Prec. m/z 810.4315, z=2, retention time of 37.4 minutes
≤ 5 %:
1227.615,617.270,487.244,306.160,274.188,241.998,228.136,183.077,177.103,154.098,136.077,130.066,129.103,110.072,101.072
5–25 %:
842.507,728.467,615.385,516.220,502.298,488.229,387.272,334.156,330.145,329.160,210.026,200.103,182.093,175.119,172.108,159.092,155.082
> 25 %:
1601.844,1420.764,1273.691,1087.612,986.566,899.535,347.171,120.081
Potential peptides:
1) QAFWTSGNLIDLVR: 99%
Chemical formula: C74H114N20O21 | Calculated mass: 1618.8467 Da | Precursor error: +1.1 ppm | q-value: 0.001 | Measured neutral mass: 1618.848 Da | Order not fixed by the main ion series: Q1-A2
Annotation:
  175.119 y1
  274.188 y2
  387.272 y3
  502.298 y4
  615.385 y5
  728.467 y6
  842.507 y7
  899.535 y8
  986.566 y9
  1087.612 y10
  1273.691 y11
  1420.764 y12
  200.103 b2
  347.171 b3
  182.093 b2-H2O
  183.077 b2-NH3
  329.160 b3-H2O
  330.145 b3-NH3
  516.220 b4-NH3
  617.270 b5-NH3
  101.072 a1
  172.108 a2
  228.136 internal NL
  306.160 internal FW-CO
  334.156 internal FW
  120.081 F immonium
  159.092 W immonium

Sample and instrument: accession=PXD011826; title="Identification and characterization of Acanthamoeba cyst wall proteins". The sample was obtained from Acanthamoeba castellanii str. Neff. Proteomic identification of cyst wall proteins of Acanthamoeba castellanii from purified mature cyst walls. Biological replicates were digested in solution or in gel with trypsin or chymotrypsin and analysed by LC-MS/MS to identify lectin families. Protease: trypsin.